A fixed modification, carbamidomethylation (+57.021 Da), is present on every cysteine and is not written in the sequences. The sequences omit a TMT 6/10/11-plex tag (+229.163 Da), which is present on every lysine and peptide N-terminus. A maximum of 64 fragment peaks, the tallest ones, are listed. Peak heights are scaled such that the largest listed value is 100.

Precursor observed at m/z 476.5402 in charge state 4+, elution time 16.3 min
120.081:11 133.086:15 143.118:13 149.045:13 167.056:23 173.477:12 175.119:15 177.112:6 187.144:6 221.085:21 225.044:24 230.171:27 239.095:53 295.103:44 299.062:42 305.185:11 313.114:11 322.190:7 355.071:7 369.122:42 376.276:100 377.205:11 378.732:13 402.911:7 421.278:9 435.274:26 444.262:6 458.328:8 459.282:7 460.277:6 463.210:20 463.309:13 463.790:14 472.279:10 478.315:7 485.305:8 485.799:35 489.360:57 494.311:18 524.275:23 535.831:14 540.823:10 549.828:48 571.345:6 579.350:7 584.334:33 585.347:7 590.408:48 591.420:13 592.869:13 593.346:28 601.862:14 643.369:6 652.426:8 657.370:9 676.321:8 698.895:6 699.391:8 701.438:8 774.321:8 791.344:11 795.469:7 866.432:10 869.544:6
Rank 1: RQELITQSQTLK
Posterior probability: 0.99
Modifications: only the fixed ones
Chemical formula: C77[13C]8H149N21[15N]2O25
Precursor error: +0.7 ppm
Explained intensity: 43%
Backbone bonds with an ion: 9 of 11
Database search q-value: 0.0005
Observed mass: 1902.132 Da
Residues whose order the peaks leave open: R1-E3
Labelled peaks:
- 376.276: y1
- 489.360: y2
- 590.408: y3
- 643.369: b3
- 322.190: b3++
- 378.732: b4++
- 869.544: b5
- 435.274: b5++
- 485.799: b6++
- 549.828: b7++
- 593.346: b8++
- 657.370: b9++
- 701.438: y4-NH3
- 540.823: b7-H2O++
- 584.334: b8-H2O++
- 698.895: b10-H2O++
- 472.279: prec-NH3++++
- 230.171: whole tag
- 699.391: b10-H2O++ iso1

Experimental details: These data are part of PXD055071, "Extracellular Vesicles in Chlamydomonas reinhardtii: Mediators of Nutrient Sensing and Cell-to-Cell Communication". This one is from Chlamydomonas reinhardtii. Sample details: material: extracellular vesicles from culture medium. Proteins were proteolysed with trypsin. Acquisition: HCD on Orbitrap Fusion.